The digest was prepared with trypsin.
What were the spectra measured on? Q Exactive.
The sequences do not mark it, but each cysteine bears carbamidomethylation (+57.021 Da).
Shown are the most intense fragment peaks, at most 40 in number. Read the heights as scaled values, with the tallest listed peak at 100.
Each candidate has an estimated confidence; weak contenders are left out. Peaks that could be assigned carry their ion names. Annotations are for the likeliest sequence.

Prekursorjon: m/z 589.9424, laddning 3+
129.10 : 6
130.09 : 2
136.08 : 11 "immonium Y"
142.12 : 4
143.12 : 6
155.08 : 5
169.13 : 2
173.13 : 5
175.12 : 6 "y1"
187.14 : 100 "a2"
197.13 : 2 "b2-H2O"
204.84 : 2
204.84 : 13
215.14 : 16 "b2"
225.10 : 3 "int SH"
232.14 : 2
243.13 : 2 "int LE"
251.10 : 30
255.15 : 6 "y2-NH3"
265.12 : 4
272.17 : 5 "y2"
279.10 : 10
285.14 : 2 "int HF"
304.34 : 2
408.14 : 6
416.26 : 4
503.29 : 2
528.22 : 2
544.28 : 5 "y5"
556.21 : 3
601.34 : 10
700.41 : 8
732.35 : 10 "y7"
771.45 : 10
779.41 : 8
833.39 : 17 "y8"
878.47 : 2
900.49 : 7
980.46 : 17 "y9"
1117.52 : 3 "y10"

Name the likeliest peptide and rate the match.
TLEYGSHFTGMGSQPR [almost certain]